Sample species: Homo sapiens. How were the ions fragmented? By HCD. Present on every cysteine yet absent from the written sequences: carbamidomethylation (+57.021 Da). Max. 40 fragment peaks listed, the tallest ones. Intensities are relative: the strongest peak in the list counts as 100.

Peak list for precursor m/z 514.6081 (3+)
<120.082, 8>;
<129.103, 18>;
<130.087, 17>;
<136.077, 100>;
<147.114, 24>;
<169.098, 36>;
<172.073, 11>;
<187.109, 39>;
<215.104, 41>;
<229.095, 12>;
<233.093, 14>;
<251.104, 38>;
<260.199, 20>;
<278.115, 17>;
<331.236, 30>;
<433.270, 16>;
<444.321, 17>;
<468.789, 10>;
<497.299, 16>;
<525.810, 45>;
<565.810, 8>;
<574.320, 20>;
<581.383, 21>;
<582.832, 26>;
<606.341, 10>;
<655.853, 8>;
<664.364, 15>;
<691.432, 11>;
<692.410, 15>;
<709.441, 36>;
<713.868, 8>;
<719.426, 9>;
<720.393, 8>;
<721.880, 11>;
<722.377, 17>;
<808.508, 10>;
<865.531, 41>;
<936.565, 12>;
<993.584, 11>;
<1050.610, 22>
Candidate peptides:
1) VDYNGGAGVQHIALK: confident
Modified residues: none; Cleavages seen: 14 of 14; From protein: 4-hydroxyphenylpyruvate dioxygenase (HPD, P32754); Location: 256-270; Observed mass: 1540.802 Da
Marked peaks:
136.077	imm. Y
525.810	y11^2
215.104	b2
865.531	y8
187.109	a2
709.441	y6
331.236	y3
582.832	y12^2
147.114	y1
1050.610	y11
581.383	y5
260.199	y2
574.320	y12-NH3^2
129.103	y1-H2O
722.377	y14^2 isotope
278.115	internal-YN
130.087	y1-NH3
444.321	y4
433.270	y8^2
497.299	y10^2
664.364	y13^2
692.410	y6-NH3
229.095	internal-NGG
936.565	y9
172.073	internal-NG
993.584	y10
721.880	y14^2
468.789	y9^2
808.508	y7
655.853	y13-NH3^2